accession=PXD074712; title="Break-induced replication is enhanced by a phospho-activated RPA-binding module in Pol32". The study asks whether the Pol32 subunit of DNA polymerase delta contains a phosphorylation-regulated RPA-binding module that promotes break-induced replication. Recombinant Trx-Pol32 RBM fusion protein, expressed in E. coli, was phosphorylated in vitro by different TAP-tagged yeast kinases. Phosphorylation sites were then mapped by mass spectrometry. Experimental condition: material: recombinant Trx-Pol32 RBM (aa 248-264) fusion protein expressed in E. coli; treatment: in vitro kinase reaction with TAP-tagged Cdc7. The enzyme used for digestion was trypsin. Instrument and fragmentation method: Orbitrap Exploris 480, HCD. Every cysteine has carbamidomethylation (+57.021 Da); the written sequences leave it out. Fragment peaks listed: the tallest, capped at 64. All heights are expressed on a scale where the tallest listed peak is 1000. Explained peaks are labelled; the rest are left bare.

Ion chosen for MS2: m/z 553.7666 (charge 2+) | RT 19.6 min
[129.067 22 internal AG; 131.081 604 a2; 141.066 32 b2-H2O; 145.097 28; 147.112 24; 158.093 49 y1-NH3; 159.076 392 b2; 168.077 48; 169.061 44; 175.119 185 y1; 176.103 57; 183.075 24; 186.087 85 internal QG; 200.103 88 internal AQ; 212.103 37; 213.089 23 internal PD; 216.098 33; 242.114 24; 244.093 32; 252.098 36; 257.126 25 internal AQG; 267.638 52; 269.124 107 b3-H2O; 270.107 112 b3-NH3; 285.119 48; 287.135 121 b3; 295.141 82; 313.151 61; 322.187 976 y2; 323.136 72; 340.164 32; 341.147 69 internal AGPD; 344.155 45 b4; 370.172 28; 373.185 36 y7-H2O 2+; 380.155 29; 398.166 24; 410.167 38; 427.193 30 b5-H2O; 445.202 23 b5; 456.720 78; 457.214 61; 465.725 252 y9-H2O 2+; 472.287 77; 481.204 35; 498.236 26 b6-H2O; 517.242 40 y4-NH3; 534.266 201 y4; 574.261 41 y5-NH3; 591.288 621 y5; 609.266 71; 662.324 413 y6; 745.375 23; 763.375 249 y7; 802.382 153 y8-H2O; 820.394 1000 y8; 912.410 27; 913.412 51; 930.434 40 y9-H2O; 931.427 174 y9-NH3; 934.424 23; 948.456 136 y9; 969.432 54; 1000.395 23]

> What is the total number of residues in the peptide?
Residues: 11.

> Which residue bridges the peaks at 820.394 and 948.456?
The match is glutamine (Q): gap 128.062, residue mass 128.059.

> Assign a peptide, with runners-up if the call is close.
1) SAQGTAGPDFR (prob. 0.99)

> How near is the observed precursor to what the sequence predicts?
By calculation the m/z is 553.7649, which means an error of +3.1 ppm.

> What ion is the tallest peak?
The peak at m/z 820.394 is y8: the last 8 residues (GTAGPDFR), charge 1+.

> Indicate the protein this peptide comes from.
Penicillin-binding protein activator LpoA (lpoA, P45464, Escherichia coli), residues 572 to 582.